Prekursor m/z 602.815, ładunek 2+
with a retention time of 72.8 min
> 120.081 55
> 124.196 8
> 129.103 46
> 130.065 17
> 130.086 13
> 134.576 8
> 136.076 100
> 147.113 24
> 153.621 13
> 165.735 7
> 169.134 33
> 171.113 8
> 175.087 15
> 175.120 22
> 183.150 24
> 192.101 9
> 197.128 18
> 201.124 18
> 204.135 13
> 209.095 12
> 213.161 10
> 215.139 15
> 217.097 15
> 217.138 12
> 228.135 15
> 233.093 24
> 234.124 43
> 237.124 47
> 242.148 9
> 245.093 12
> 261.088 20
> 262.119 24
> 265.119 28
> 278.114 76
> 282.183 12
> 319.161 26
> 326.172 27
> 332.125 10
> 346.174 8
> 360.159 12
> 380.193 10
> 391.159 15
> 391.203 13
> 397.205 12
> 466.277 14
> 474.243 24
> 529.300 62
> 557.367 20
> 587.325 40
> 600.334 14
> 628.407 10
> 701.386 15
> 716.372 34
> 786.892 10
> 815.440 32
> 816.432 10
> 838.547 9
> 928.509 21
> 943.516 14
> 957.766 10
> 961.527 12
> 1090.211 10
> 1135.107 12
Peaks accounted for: 147.11 = y1 +K; 204.14 = y2 +G; 319.16 = y3 +D; 529.30 = y5 +PI; 600.33 = y6 +A; 701.39 = y7 +T; 943.52 = y9 +EL; 262.12 = b2 +NF; 391.16 = b3 +E; 129.10 = y1-H2O; 130.09 = y1-NH3; 245.09 = b2-NH3; 234.12 = a2; 282.18 = internal-API; 326.17 = internal-PID; 120.08 = Imm-F
Proposed peptide: NFELTAPIDGK
ID confidence: firm, 99%
Chemical formula: C54H85N13O18
Monoisotopic mass: 1203.6136 Da
Intensity explained: 31%
Bond coverage: 8 of 10
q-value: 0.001
Order not shown by the fragments: N1-F2, P7-I8

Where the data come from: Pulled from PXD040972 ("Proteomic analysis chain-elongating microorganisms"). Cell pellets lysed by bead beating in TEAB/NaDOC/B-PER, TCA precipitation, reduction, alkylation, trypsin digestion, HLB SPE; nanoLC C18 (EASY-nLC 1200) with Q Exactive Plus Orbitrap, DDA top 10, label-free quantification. Sample conditions: organism: Clostridium kluyveri-dominated enrichment culture; material: cell pellet; medium: mineral medium. Protease used: trypsin. The method of fragmentation was HCD.